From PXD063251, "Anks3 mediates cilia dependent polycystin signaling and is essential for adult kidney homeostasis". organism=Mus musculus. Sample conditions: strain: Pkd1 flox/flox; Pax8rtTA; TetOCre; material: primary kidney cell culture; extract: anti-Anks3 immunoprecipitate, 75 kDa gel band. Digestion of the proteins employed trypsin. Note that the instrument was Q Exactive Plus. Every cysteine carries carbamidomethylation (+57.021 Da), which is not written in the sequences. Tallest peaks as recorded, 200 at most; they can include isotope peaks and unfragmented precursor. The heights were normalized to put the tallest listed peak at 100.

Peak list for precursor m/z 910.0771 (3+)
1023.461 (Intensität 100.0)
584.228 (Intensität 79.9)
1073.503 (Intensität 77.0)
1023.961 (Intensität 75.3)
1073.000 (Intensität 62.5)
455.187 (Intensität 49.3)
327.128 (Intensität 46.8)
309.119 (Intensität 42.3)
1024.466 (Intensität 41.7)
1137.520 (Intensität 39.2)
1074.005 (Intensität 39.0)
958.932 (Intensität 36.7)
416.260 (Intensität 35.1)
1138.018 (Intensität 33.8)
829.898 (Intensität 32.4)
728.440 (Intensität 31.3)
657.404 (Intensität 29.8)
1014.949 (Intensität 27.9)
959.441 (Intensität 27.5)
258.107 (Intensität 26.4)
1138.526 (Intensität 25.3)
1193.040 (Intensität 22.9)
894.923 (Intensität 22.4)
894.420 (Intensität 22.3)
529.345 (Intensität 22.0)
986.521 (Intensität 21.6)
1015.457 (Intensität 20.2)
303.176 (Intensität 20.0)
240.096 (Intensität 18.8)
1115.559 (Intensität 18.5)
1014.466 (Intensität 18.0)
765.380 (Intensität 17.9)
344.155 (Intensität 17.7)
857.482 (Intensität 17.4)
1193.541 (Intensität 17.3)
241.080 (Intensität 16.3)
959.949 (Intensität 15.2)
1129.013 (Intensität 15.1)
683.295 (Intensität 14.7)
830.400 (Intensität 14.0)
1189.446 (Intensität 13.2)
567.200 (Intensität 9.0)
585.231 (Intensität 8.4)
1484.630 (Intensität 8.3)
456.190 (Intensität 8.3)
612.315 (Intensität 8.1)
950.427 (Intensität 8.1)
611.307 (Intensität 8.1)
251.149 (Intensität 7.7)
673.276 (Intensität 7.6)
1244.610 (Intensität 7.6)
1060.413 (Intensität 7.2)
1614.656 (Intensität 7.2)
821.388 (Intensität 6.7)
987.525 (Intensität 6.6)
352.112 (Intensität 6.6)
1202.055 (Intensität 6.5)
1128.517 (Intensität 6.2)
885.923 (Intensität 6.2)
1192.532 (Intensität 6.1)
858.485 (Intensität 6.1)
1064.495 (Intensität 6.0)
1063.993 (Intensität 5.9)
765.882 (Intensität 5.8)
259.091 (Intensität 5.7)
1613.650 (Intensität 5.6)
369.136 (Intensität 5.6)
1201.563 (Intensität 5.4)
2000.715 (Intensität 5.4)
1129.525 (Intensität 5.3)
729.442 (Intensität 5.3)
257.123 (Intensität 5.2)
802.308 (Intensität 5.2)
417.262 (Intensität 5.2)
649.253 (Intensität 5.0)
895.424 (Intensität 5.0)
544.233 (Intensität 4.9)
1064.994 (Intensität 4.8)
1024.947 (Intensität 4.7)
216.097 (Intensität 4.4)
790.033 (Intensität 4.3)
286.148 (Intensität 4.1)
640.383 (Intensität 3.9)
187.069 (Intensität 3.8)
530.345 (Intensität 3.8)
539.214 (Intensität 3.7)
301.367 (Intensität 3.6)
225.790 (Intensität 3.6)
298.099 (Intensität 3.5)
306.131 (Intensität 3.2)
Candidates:
- (pyro)-QSQQEVEEEEREEEEEAQIIQR (0.99)
Chemical formula: C110H174N32O49
Calculated monoisotopic mass: 2727.2107 Da
Intensity explained: 91%
Bond coverage: 17 of 21
Organism: Mus musculus
Peaks accounted for: 216.10 (int SQ), 240.10 (int QE-H2O), 241.08 (int EE-H2O), 257.12 (int QQ), 258.11 (int QE), 259.09 (int EE), 286.15 (y2-NH3), 303.18 (y2), 309.12 (b3-H2O), 327.13 (b3), 344.16 (int SQQ), 416.26 (y3), 417.26 (y3 isotope), 455.19 (b4), 456.19 (b4 isotope), 529.35 (y4), 530.35 (y4 isotope), 544.23 (int EEER), 567.20 (b5-NH3), 584.23 (b5), 585.23 (b5 isotope), 640.38 (y5-NH3), 657.40 (y5), 683.30 (b6), 728.44 (y6), 729.44 (y6 isotope), 765.38 (y12^2), 765.88 (y12^2 isotope), 821.39 (y13-NH3^2), 829.90 (y13^2), 830.40 (y13^2 isotope), 857.48 (y7), 858.49 (y7 isotope), 894.42 (y14^2), 894.92 (y14^2 isotope), 895.42 (y14^2 2nd isotope), 950.43 (y15-NH3^2), 958.93 (y15^2), 959.44 (y15^2 isotope), 959.95 (y15^2 2nd isotope), 986.52 (y8), 987.53 (y8 isotope), 1014.47 (y16-H2O^2), 1014.95 (y16-NH3^2), 1015.46 (y16-NH3^2 isotope), 1023.46 (y16^2), 1023.96 (y16^2 isotope), 1024.47 (y16^2 2nd isotope), 1063.99 (y17-H2O^2), 1064.50 (y17-H2O^2 isotope), 1064.99 (y17-H2O^2 2nd isotope), 1073.00 (y17^2), 1073.50 (y17^2 isotope), 1074.01 (y17^2 2nd isotope), 1115.56 (y9), 1128.52 (y18-H2O^2), 1129.01 (y18-NH3^2), 1137.52 (y18^2), 1138.02 (y18^2 isotope), 1138.53 (y18^2 2nd isotope), 1192.53 (y19-H2O^2), 1193.04 (y19-NH3^2), 1193.54 (y19-NH3^2 isotope), 1244.61 (y10), 1613.65 (b13), 1614.66 (b13 isotope)